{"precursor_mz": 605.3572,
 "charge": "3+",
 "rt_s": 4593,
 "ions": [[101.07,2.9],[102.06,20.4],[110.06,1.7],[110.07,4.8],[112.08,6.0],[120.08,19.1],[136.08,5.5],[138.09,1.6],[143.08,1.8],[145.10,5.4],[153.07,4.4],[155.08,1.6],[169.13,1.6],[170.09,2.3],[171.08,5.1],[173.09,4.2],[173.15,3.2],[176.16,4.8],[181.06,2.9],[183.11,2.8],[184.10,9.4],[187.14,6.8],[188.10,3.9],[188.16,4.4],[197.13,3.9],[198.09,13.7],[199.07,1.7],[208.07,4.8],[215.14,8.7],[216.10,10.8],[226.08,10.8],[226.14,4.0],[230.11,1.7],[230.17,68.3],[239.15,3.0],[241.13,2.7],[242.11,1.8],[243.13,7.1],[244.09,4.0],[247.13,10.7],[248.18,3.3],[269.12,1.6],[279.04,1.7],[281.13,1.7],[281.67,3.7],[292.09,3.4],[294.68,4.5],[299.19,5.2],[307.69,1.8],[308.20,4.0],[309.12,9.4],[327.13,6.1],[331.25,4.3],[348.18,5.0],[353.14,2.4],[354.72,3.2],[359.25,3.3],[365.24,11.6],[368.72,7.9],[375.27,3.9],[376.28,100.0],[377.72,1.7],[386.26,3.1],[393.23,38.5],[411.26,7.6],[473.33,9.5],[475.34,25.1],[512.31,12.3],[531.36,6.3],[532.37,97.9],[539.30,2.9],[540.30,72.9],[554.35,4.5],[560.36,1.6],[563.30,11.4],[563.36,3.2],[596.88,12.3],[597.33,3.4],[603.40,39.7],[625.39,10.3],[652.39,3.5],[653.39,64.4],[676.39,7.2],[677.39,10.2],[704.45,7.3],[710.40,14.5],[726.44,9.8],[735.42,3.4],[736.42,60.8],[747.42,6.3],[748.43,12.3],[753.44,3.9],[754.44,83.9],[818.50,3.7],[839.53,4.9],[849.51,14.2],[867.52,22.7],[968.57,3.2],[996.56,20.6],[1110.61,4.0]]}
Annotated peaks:
- 376.28: y_1+ +K(tmt)
- 475.34: y_2+ +V
- 532.37: y_3+ +G
- 603.40: y_4+ +A
- 704.45: y_5+ +T
- 818.50: y_6+ +N
- 393.23: b_1+ +(tmt)-Y
- 540.30: b_2+ +F
- 653.39: b_3+ +L
- 754.44: b_4+ +T
- 867.52: b_5+ +L
- 996.56: b_6+ +E
- 1110.61: b_7+ +N
- 359.25: y_1-NH3+
- 736.42: b_4-H2O+
- 849.51: b_5-H2O+
- 365.24: a_1+
- 512.31: a_2+
- 625.39: a_3+
- 726.44: a_4+
- 839.53: a_5+
- 968.57: a_6+
- 145.10: int(TA-CO)
- 155.08: int(TA-H2O)
- 173.09: int(TA)
- 187.14: int(LT-CO)
- 188.10: int(NT-CO)
- 197.13: int(LT-H2O)
- 198.09: int(NT-H2O)
- 215.14: int(LT)
- 216.10: int(NT)
- 226.08: int(EN-H2O)
- 230.11: int(TAG)
- 243.13: int(LE)
- 244.09: int(EN)
- 102.06: E immonium
- 120.08: F immonium
- 136.08: Y immonium
- 230.17: cleaved tag
First choice: (tmt)-YFLTLENTAGVK(tmt) (almost certain)
Modified residues: a TMT 6/10/11-plex tag on the N-terminus and a TMT 6/10/11-plex tag on K12; Elemental formula: C79[13C]8H138N16[15N]2O23; Error: +5.9 ppm; Bonds covered: 11 of 11; Protein match: Titin (Ttn, A2ASS6); Organism: Mus musculus; Neutral mass: 1813.050 Da

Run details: The sample under study is from Mus musculus. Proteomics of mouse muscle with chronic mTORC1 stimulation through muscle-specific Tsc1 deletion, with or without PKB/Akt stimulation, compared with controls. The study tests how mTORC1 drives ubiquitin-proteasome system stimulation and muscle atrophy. Experimental condition: material: skeletal muscle. Digestion enzyme: trypsin. Which instrument? Q Exactive HF.